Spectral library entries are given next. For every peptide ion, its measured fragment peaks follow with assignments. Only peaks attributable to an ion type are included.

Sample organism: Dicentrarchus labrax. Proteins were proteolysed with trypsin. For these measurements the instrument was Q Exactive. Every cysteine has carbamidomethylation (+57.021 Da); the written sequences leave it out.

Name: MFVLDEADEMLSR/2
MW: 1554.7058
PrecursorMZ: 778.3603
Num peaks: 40
120.081 17 imm F
175.119 8 y1
185.165 9 int. VL-28
187.071 1 int. AD
201.123 2 int. LS
213.160 5 int. VL
219.149 7 int. FV-28
229.118 3 int. LD
245.077 4 int. DE
245.124 2 y2-17
247.144 6 int. FV
251.121 100 a2
261.090 1 int. EM
262.151 8 y2
279.116 95 b2
316.114 3 int. DEA
328.186 4 int. VLD
358.160 2 int. LDE
358.209 1 y3-17
360.228 2 int. FVL
375.235 5 y3
376.116 2 int. DEM
378.184 34 b3
475.256 2 int. FVLD
491.268 1 b4
506.275 12 y4
606.296 1 b5
617.309 2 y5-18
635.318 24 y5
750.344 16 y6
821.381 28 y7
932.413 5 y8-18
950.424 30 y8
1047.438 2 y9-18
1048.428 2 y9-17
1065.451 52 y9
1160.519 2 y10-18
1178.535 47 y10
1277.604 19 y11
1424.679 2 y12
Posterior probability: 99%

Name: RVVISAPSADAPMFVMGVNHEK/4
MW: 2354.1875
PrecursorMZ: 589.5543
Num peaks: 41
167.081 8 int. PS-18
185.092 7 int. PS
187.071 4 int. AD
201.105 9 int. PM-28
229.100 12 int. PM
252.109 4 int. NH
267.108 4 int. HE
269.179 5 b5-18(2+)
274.103 10 int. SAD
327.250 5 a3
355.245 19 b3
371.156 16 int. PSAD
376.168 11 int. PMF
407.697 7 y7(2+)
413.214 11 y3
440.334 9 a4
442.193 16 int. PSADA
468.329 13 b4
475.237 7 int. PMFV
510.228 5 y4-17
527.257 13 y4
527.366 8 a5
537.351 46 b5-18
539.242 9 int. PSADAP
555.361 37 b5
598.403 76 a6
608.387 5 b6-18
626.327 6 y5
626.398 100 b6
644.812 11 y11(2+)
666.318 6 y6-17
683.346 51 y6
792.472 6 b8-18
797.362 8 y7-17
814.387 57 y7
913.454 25 y8
996.547 4 b10
1049.573 8 b11-18
1060.523 19 y9
1191.563 8 y10
1288.619 24 y11
Posterior probability: 99%